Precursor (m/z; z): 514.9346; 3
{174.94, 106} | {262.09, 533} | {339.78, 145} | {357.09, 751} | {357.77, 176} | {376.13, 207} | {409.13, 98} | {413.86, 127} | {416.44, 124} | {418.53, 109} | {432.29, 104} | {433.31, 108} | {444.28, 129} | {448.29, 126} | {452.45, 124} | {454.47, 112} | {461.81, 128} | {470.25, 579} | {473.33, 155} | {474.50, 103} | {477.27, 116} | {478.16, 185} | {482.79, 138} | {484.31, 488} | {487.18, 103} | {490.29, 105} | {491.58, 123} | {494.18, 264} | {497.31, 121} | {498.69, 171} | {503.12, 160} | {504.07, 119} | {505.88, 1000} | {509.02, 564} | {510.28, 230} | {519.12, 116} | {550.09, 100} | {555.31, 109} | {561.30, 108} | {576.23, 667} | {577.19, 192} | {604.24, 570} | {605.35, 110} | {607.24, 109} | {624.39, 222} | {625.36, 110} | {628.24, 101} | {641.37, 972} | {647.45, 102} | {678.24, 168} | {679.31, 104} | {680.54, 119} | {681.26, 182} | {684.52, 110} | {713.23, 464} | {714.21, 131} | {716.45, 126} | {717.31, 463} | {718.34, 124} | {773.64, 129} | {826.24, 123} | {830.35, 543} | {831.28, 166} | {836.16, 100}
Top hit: [TMT6plex]-MQDLIHGQESR - confident
Modified residues: a TMT 6/10/11-plex tag on the N-terminus
Theoretical neutral mass: 1541.7823 Da
Mass error: -0.2 ppm
Matched intensity: 51%
Cleavages seen: 7 of 10
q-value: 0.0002
From protein: Nuclear receptor-interacting protein 2 (NRIP2, Q9BQI9)
Position in protein: 139-149
Measured neutral mass: 1541.782 Da
Residues whose order the peaks leave open: M1-D3, Q8-E9
Labelled peaks: 641.37 (b9 2+) | 357.09 (y6 2+) | 576.23 (y5 or a3) | 470.25 (y8 2+) | 604.24 (b3) | 509.02 (prec-H2O 3+) | 830.35 (b5) | 262.09 (y2) | 484.31 (b6 2+) | 713.23 (y6) | 717.31 (b4) | 831.28 (b5 iso1) | 714.21 (y6 iso1) | 413.86 (y7 2+) | 718.34 (b4 iso1) | 519.12 (y4) | 605.35 (b3 iso1) | 174.94 (y1)

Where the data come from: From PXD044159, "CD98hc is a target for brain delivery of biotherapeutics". This one is from Homo sapiens. Digestion enzyme: trypsin. Fragment spectra were generated by CID and measured on Orbitrap Fusion. Low-resolution MS/MS; allow 0.5 m/z on fragment masses.